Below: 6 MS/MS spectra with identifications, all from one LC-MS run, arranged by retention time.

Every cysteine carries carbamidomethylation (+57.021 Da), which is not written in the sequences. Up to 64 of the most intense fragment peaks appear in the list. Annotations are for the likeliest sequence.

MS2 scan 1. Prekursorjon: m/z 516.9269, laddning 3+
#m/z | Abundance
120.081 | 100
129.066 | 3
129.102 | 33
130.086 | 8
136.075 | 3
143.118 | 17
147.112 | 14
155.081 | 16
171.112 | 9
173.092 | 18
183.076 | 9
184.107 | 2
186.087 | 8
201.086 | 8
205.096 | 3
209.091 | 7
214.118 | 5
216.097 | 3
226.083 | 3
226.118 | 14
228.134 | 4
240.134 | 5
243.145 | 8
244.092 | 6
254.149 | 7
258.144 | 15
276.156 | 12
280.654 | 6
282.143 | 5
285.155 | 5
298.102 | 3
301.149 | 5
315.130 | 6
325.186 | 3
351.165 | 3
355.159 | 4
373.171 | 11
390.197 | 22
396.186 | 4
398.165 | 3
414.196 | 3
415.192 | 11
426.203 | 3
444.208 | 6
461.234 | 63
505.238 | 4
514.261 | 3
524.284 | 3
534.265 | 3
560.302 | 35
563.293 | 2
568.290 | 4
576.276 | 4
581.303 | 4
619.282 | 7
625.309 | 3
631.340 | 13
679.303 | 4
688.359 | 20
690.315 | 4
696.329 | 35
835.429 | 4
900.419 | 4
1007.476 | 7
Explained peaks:
- y1 +K, 147.11
- y2 +E, 276.16
- y3 +N, 390.20
- y4 +A, 461.23
- y5 +V, 560.30
- y5^2, 280.65
- y6 +A, 631.34
- y7 +G, 688.36
- y8 +F, 835.43
- y10 +GD, 1007.48
- y11^2 +K, 568.29
- y12^2 +N, 625.31
- b2 +EA, 201.09
- b4 +VN, 414.20
- y1-18, 129.10
- y1-17, 130.09
- y2-18, 258.14
- y3-17, 373.17
- y4-17, 444.21
- b2-18, 183.08
- b3-18, 282.14
- b4-18, 396.19
- b5-18, 524.28
- b6-18, 581.30
- b7-18, 696.33
- b9-18, 900.42
- a2, 173.09
- internal GA, 129.07
- internal AV-28, 143.12
- internal AV, 171.11
- internal AN, 186.09
- internal FG, 205.10
- internal VN, 214.12
- internal NE-28, 216.10
- internal NE-18, 226.08
- internal GAV, 228.13
- internal NK, 243.15
- internal NE, 244.09
- internal AVN, 285.16
- internal KGD, 301.15
- internal ANE, 315.13
- internal NKGD, 415.19
- imm F, 120.08
Sequences that fit:
1) EAVNKGDFGAVANEK (0.99)
Calculated monoisotopic mass: 1547.7580 Da
Error: +0.6 ppm
Backbone bonds with an ion: 12 of 14
Protein match: Photosystem II Psb31 protein domain-containing protein (PTTT1_LOCUS8987, A0A8J9SXJ5)

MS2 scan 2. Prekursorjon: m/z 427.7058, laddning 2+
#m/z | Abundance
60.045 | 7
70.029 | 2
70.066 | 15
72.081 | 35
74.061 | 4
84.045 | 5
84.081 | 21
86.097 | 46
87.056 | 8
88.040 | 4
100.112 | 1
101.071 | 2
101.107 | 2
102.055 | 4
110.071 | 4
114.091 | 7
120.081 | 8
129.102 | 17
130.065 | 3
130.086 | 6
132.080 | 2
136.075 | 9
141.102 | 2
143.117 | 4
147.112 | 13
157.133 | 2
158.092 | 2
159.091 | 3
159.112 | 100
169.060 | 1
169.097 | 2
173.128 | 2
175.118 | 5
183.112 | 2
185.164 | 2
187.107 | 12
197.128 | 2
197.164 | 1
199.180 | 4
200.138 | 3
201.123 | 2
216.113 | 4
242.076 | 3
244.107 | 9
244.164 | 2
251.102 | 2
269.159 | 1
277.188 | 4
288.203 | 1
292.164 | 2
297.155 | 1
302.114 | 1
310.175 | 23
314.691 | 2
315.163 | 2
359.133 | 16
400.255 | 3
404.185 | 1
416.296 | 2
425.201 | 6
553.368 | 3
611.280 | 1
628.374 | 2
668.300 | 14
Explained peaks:
- y1 +K, 147.11
- y2 +Y, 310.18
- y3 +D, 425.20
- y4 +W, 611.28
- y5 +G, 668.30
- b2 +SV, 187.11
- y1-18, 129.10
- y1-17, 130.09
- y2-18, 292.16
- b2-18, 169.10
- a1, 60.05
- a2, 159.11
- internal GW-28, 216.11
- internal GW, 244.11
- internal WD, 302.11
- internal GWD, 359.13
- imm V, 72.08
- imm K-17, 84.08
- imm D, 88.04
- imm K, 101.11
- imm Y, 136.08
- imm W, 159.09
Sequences that fit:
1) SVGWDYK (0.99)
Calculated monoisotopic mass: 853.3970 Da
Error: +0.0 ppm
Backbone bonds with an ion: 5 of 6
Protein match: Signal peptide peptidase (PTTT1_LOCUS21637, A0A8J9T571)

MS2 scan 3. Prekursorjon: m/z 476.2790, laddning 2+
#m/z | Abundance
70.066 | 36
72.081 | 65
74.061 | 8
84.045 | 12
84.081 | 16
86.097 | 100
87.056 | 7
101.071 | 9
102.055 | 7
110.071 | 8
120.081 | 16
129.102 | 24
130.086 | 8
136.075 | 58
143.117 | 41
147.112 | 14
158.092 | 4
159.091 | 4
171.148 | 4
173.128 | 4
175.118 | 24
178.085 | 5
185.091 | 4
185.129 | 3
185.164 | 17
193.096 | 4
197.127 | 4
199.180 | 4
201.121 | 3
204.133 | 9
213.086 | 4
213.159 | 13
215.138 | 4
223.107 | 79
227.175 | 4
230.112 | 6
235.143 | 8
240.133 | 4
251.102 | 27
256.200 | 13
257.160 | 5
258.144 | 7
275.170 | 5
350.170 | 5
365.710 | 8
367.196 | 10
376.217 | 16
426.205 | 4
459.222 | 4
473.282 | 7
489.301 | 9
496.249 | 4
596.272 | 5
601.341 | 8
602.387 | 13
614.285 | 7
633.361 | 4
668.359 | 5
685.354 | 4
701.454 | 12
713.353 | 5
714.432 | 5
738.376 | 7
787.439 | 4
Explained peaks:
- y1 +K, 147.11
- y2 +Q, 275.17
- y3 +T, 376.22
- y4 +L, 489.30
- y5 +L, 602.39
- y6 +V, 701.45
- b2 +SY, 251.10
- b3 +V, 350.17
- y1-18, 129.10
- y1-17, 130.09
- y2-18, 257.16
- y2-17, 258.14
- b7-18, 787.44
- a2, 223.11
- internal VL-28, 185.16
- internal LT-18, 197.13
- internal LL-28, 199.18
- internal VL, 213.16
- internal LT, 215.14
- internal LL, 227.18
- internal TQ, 230.11
- imm V, 72.08
- imm T, 74.06
- imm Q-17, 84.05
- imm K-17, 84.08
- imm L/I, 86.10
- imm Q, 101.07
- imm Y, 136.08
Sequences that fit:
1) SYVLLTQK (0.99)
Calculated monoisotopic mass: 950.5437 Da
Error: -0.2 ppm
Backbone bonds with an ion: 6 of 7
Protein match: Inositol polyphosphate-related phosphatase domain-containing protein (PTTT1_LOCUS26872, A0A8J9X373)

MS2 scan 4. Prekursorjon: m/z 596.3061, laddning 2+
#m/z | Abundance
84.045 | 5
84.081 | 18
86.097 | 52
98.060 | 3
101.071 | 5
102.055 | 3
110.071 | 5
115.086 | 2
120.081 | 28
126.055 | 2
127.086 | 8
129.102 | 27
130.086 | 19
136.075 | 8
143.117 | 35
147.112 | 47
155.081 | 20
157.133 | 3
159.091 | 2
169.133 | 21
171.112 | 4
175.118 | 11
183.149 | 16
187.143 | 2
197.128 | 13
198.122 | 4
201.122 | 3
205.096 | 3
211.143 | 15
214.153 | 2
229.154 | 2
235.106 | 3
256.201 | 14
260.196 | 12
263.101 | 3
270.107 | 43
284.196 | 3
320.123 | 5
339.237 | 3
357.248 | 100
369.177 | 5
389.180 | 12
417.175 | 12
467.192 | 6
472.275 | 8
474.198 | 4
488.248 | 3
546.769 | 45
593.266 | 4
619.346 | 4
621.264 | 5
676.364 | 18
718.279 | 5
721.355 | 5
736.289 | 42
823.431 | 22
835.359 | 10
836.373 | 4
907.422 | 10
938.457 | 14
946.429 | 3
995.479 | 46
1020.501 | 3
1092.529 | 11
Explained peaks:
- y1 +K, 147.11
- y2 +L, 260.20
- y3 +P, 357.25
- y4 +D, 472.28
- y5 +F, 619.35
- y6 +G, 676.36
- y7 +F, 823.43
- y8 +D, 938.46
- y9 +G, 995.48
- y10 +P, 1092.53
- y10^2, 546.77
- b2 +VP, 197.13
- b4 +GD, 369.18
- b8, 835.36
- y1-18, 129.10
- y1-17, 130.09
- y3-18, 339.24
- a2, 169.13
- internal PG-28, 127.09
- internal PG, 155.08
- internal PL-28, 183.15
- internal FG, 205.10
- internal PL, 211.14
- internal DF-28, 235.11
- internal DF, 263.10
- internal PGD, 270.11
- internal GDF, 320.12
- internal PGDF, 417.18
- internal DFGF, 467.19
- internal PGDFG, 474.20
- internal PGDFGF, 621.26
- imm K-17, 84.08
- imm L/I, 86.10
- imm F, 120.08
Sequences that fit:
1) VPGDFGFDPLK (0.99)
Calculated monoisotopic mass: 1190.5972 Da
Error: +0.4 ppm
Backbone bonds with an ion: 10 of 10
Protein match: Uncharacterized protein (PTTT1_LOCUS15981, A0A8J9SJA6)

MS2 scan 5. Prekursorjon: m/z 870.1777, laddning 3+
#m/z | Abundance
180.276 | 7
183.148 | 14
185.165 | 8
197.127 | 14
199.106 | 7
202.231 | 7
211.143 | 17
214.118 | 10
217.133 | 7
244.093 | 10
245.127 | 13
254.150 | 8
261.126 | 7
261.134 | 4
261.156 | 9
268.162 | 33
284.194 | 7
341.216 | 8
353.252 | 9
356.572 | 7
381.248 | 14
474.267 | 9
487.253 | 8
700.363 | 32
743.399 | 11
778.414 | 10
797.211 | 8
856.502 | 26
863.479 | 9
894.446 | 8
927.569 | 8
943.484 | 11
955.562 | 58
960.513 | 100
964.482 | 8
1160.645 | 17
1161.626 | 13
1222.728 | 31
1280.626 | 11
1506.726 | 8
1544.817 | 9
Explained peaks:
- y2 +NK, 261.16
- y4 +NV, 474.27
- y8, 960.51
- y10 +TV, 1160.65
- b3 +LLG, 284.19
- b9, 856.50
- b10 +V, 955.56
- b13 +PLG, 1222.73
- y8-17, 943.48
- a10, 927.57
- internal PL-28, 183.15
- internal VP, 197.13
- internal PL, 211.14
- internal NV, 214.12
- internal PF-28, 217.13
- internal EN, 244.09
- internal PF, 245.13
- internal GVLA, 341.22
- internal AVPL, 381.25
- internal PFIE, 487.25
- internal PFIENV, 700.36
Sequences that fit:
1) LLGVLAM[Oxidation]AAVPLGLITVPFIENVNK (0.90)
Calculated monoisotopic mass: 2607.5074 Da
Error: +1.5 ppm
Backbone bonds with an ion: 8 of 24
Protein match: Cytochrome b6-f complex subunit 4 (petD, A0T0B7)

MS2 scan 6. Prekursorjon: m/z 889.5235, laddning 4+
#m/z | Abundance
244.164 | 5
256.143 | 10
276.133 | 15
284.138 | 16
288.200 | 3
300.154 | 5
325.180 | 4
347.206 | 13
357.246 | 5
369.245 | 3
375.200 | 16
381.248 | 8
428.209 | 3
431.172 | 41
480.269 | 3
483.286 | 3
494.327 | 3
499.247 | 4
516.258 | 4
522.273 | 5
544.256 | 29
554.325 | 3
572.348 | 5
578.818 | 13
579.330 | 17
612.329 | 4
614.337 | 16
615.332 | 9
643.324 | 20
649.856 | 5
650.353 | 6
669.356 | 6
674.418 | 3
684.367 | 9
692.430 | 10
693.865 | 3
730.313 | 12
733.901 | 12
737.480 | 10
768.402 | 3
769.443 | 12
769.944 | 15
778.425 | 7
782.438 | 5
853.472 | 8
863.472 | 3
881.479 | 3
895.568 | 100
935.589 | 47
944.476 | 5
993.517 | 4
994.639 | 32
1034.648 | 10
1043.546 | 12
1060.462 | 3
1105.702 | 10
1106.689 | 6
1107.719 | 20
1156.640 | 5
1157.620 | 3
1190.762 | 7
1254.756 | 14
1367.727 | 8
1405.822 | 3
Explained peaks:
- y2 +PK, 244.16
- y3 +L, 357.25
- y7, 737.48
- y7^2, 369.25
- y9 +PT, 935.59
- y10 +V, 1034.65
- y11 +A, 1105.70
- b3 +FGA, 276.13
- b4 +V, 375.20
- b10, 944.48
- b11 +V, 1043.55
- b12 +L, 1156.64
- b15-18, 1367.73
- a4, 347.21
- internal LAD, 300.15
- internal LAVP, 381.25
- internal PALVL, 494.33
- internal PVSNT, 499.25
Sequences that fit:
1) FGAVPVSNTAVLAASVALGLAGALADLAVPTPALVLPK (0.90)
Calculated monoisotopic mass: 3554.0487 Da
Error: +4.5 ppm
Backbone bonds with an ion: 11 of 37
Protein match: Phosphatidate cytidylyltransferase (PHATRDRAFT_45453, B7FXR3)

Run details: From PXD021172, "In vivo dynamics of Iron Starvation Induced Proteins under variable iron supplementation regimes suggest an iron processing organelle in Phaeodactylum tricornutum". Taxonomy: Phaeodactylum tricornutum. Recorded for this sample: material: cells. Digest: trypsin. Acquired on Q Exactive Plus.